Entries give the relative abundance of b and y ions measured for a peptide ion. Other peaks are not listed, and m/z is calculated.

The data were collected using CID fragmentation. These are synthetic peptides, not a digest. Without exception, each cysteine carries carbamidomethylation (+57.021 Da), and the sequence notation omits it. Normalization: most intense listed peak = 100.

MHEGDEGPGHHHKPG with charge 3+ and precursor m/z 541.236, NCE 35
173.09,26 [y2];269.11,51 [b2];285.60,2 [b5++];288.16,5 [y5++];301.19,5 [y3];
398.15,17 [b3];433.72,7 [y8++];438.25,3 [y4];455.17,1 [b4];462.23,34 [y9++];
524.20,55 [b10++];526.75,30 [y10++];570.20,18 [b5];575.30,13 [y5];584.27,3 [y11++];
592.73,8 [b11++];612.78,25 [y12++];661.26,9 [b12++];677.30,96 [y13++];699.24,8 [b6];
712.36,2 [y6];725.31,100 [b13++];745.83,25 [y14++];756.26,1 [b7];769.39,1 [y7];
923.46,3 [y9];1047.39,3 [b10];1052.50,2 [y10]

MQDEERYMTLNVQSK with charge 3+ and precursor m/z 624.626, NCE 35
260.11,7 [b2];362.20,1 [y3];375.13,2 [b3];395.16,2 [b6++];461.27,4 [y4];
476.70,4 [b7++];504.18,12 [b4];542.28,3 [y9++];575.31,16 [y5];592.74,5 [b9++];
649.28,1 [b10++];684.85,6 [y11++];688.40,8 [y6];706.30,2 [b11++];749.37,9 [y12++];
789.45,15 [y7];806.89,100 [y13++];863.38,12 [b14++];870.91,25 [y14++];920.49,2 [y8];
952.38,2 [b7];1083.55,2 [y9]

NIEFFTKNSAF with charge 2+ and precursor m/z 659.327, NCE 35
228.13,9 [b2];237.12,6 [y2];324.16,1 [y3];357.18,19 [b3];407.71,1 [y7++];
438.20,9 [y4];440.73,3 [b7++];497.75,12 [b8++];504.25,19 [b4];541.27,57 [b9++];
545.76,7 [y9++];566.29,20 [y5];576.79,100 [b10++];602.31,4 [y10++];651.31,39 [b5];
667.34,10 [y6];752.36,16 [b6];814.41,25 [y7];880.46,20 [b7];961.48,22 [y8];
994.50,9 [b8];1081.53,17 [b9];1090.52,12 [y9];1152.57,33 [b10]

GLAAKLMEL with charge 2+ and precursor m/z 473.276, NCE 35
171.11,25 [b2];242.15,21 [b3];261.14,24 [y2];313.19,15 [b4];317.19,2 [y5++];
343.21,7 [b7++];388.22,25 [y7++];392.18,9 [y3];407.73,48 [b8++];441.28,25 [b5];
444.76,27 [y8++];505.27,9 [y4];554.37,9 [b6];633.36,21 [y5];685.41,54 [b7];
704.40,38 [y6];775.44,100 [y7];814.45,83 [b8]

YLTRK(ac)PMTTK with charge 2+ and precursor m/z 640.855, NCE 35
248.16,23 [y2];277.15,7 [b2];289.15,2 [y5++];349.21,23 [y3];352.71,3 [b5++];
374.21,4 [y6++];378.20,3 [b3];401.23,15 [b6++];452.26,10 [y7++];466.75,15 [b7++];
480.25,8 [y4];502.78,33 [y8++];517.28,14 [b8++];534.30,26 [b4];559.32,40 [y9++];
567.80,16 [b9++];577.30,52 [y5];704.41,100 [b5];747.41,20 [y6];801.46,7 [b6];
903.51,12 [y7];932.50,67 [b7];1004.56,38 [y8];1033.55,64 [b8];1117.64,10 [y9];
1134.60,51 [b9]

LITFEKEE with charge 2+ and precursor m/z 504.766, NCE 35
227.18,24 [b2];328.22,11 [b3];391.68,9 [y6++];405.20,4 [y3];431.24,2 [b7++];
448.22,5 [y7++];475.29,3 [b4];534.24,8 [y4];604.33,7 [b5];681.31,15 [y5];
732.43,2 [b6];782.36,100 [y6];861.47,6 [b7];895.44,2 [y7]

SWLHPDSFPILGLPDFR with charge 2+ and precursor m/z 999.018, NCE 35
322.19,19 [y2];465.77,1 [y8++];524.26,26 [b4];534.27,10 [y4];647.35,2 [y5];
704.37,11 [y6];736.34,7 [b6];737.39,5 [y13++];805.92,25 [y14++];817.46,7 [y7];
823.37,2 [b7];862.46,9 [y15++];955.50,2 [y16++];970.44,11 [b8];1027.59,28 [y9];
1174.66,6 [y10];1180.58,4 [b10];1261.69,18 [y11];1293.66,7 [b11];1350.68,2 [b12];
1376.72,7 [y12];1463.77,12 [b13];1473.77,100 [y13];1610.83,3 [y14];1675.85,16 [b15]

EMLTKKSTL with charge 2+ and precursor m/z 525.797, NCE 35
233.15,42 [y2];261.09,33 [b2];339.21,17 [y6++];395.76,83 [y7++];448.28,33 [y4];
460.25,92 [b8++];461.28,100 [y8++];576.37,50 [y5];677.42,100 [y6];731.41,8 [b6];
790.50,75 [y7]

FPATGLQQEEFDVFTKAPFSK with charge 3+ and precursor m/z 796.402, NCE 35
234.14,1 [y2];245.13,4 [b2];316.17,5 [b3];381.21,3 [y3];389.73,4 [y7++];
417.21,4 [b4];463.26,9 [y8++];474.23,3 [b5];478.27,23 [y4];512.79,17 [y9++];
549.30,23 [y5];570.31,4 [y10++];587.32,6 [b6];643.84,6 [y11++];677.40,17 [y6];
708.36,14 [y12++];715.38,18 [b7];772.89,4 [y13++];778.45,34 [y7];836.91,12 [y14++];
843.44,43 [b8];900.94,19 [y15++];925.51,34 [y8];955.47,12 [b17++];957.49,18 [y16++];
972.48,8 [b9];986.00,61 [y17++];1024.58,8 [y9];1036.52,73 [y18++];1072.04,100 [y19++];
1077.53,4 [b19++];1101.52,14 [b10];1120.57,19 [y20++];1139.61,6 [y10];1248.59,3 [b11];
1286.68,4 [y11];1363.62,18 [b12];1415.72,1 [y12];1462.68,6 [b13];1609.75,3 [b14]

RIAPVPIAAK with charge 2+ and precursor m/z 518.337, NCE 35
147.11,2 [y1];218.15,18 [y2];269.18,1 [b5++];289.19,25 [y3];317.71,51 [b6++];
341.23,4 [b3];374.25,23 [b7++];402.27,2 [y4];409.77,18 [b8++];438.28,2 [b4];
445.28,4 [b9++];499.32,46 [y5];537.35,100 [b5];634.40,2 [b6];695.45,5 [y7];
747.49,45 [b7];766.48,4 [y8];818.52,52 [b8];879.57,7 [y9];889.56,52 [b9]

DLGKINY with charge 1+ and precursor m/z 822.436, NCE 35
286.14,1 [b3];409.21,3 [y3];414.23,36 [b4];527.32,100 [b5];537.30,12 [y4];
594.32,24 [y5];641.36,63 [b6];707.41,42 [y6]